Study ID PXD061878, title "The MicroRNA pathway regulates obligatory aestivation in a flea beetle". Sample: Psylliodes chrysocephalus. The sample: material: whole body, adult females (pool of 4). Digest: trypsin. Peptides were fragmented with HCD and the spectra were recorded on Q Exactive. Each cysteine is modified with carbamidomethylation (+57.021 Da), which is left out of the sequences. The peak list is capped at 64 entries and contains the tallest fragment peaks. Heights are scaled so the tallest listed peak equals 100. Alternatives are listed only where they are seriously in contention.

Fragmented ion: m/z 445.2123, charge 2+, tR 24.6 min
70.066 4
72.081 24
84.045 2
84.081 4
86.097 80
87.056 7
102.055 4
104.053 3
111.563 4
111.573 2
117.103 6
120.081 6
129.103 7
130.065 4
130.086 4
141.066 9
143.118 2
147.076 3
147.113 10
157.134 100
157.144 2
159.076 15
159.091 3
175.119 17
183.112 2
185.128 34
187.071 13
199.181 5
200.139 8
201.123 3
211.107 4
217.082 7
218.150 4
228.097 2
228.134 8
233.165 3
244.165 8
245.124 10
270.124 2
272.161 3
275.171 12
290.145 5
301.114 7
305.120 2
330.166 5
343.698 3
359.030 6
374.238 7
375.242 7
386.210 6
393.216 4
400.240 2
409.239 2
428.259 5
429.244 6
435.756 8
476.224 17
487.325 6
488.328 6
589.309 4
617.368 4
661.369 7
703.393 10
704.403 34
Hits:
1. GENIWDR	95%
PTMs: none | Chemical formula: C38H56N12O13 | Calculated monoisotopic mass: 888.4090 Da | Precursor mass error: +1.2 ppm | Backbone bonds with an ion: 5 of 6 | Residues whose order the peaks leave open: G1-E2
Ion assignments:
ion	m/z
y1	175.119
y2	290.145
y3	476.224
y4	589.309
b2	187.071
b3	301.114
a2	159.076
imm. E-18	84.045
imm. L/I	86.097
imm. N	87.056
imm. E	102.055
imm. W	159.091
Likely interfering peptide: ALSEIVGAK [z=2] - y1 147.113, b2 185.128, y2 218.150, b3 272.161, y3 275.171, y4 374.238, y5 487.325, y7 703.393